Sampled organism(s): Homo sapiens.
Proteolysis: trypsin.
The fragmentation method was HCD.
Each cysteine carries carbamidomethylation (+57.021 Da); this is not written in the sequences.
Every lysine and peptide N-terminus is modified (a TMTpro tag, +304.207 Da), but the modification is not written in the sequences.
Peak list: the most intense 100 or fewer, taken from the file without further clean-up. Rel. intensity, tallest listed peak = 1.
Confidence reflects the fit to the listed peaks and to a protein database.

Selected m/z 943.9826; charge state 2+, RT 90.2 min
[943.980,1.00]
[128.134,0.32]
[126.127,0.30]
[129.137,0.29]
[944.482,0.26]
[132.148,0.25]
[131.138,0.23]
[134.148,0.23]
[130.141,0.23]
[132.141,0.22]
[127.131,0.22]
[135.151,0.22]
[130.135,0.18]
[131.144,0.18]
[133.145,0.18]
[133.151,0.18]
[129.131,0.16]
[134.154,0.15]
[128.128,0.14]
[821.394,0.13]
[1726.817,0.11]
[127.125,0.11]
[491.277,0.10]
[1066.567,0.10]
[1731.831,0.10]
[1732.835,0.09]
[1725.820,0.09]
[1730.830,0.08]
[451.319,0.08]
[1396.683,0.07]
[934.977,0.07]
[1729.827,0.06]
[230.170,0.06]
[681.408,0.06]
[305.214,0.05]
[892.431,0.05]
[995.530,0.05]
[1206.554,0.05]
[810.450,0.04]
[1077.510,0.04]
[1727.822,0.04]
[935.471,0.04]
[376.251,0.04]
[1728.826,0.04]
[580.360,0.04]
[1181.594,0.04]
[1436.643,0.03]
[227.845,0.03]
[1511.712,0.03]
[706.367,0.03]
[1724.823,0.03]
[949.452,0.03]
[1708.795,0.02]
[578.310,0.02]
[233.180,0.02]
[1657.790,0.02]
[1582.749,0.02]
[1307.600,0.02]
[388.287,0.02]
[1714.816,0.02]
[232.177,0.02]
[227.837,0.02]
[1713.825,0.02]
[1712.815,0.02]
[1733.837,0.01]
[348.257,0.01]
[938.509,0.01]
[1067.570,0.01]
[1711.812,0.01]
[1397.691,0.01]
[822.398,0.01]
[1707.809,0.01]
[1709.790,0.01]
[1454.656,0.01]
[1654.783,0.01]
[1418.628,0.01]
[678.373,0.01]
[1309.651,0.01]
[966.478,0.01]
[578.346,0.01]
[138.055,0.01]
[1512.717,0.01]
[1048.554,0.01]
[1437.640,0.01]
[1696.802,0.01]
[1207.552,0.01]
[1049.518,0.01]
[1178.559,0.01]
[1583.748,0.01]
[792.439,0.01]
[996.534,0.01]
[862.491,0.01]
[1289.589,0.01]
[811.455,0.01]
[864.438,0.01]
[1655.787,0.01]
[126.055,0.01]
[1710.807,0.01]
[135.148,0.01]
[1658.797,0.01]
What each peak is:
ion	m/z
y1	451.32
y2	580.36
y3	681.41
y4	810.45
y5	938.51
y6	995.53
y7	1066.57
y8	1181.59
y9	1309.65
y10	1396.68
y11	1511.71
b1	376.25
b2	491.28
b3	578.31
b4	706.37
b5	821.39
b6	892.43
b7	949.45
b8	1077.51
b9	1206.55
b10	1307.60
b11	1436.64
y4-H2O	792.44
y7-H2O	1048.55
b10-H2O	1289.59
b11-H2O	1418.63
a1	348.26
a4	678.37
a6	864.44
a8	1049.52
a9	1178.56
prec-H2O(2+)	934.98
prec(2+)	943.98
whole tag	305.21
reporter ion	126.13
reporter ion	127.13
reporter ion	127.13
reporter ion	128.13
reporter ion	128.13
reporter ion	129.13
reporter ion	129.14
reporter ion	130.14
reporter ion	130.14
reporter ion	131.14
reporter ion	131.14
reporter ion	132.14
reporter ion	132.15
reporter ion	133.15
reporter ion	133.15
reporter ion	134.15
reporter ion	134.15
reporter ion	135.15
reporter ion	135.15
y4 iso1	811.46
b5 iso1	822.40
prec-H2O(2+) iso1	935.47
prec(2+) iso1	944.48
y6 iso1	996.53
y7 iso1	1067.57
b9 iso1	1207.55
y10 iso1	1397.69
b11 iso1	1437.64
y11 iso1	1512.72
Putative peptide: ADSQDAGQETEK
How sure: very strong
Other candidates: none close
Chemical formula: C65[13C]14H129N17[15N]4O31
Monoisotopic mass: 1885.9514 Da
Precursor error: -0.4 ppm
Intensity explained: 86%
Backbone bonds with an ion: 11 of 11
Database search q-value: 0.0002
Protein match: A-kinase anchor protein 12 (AKAP12, Q02952)
Location: 1585-1596
Order not fixed by the main ion series: none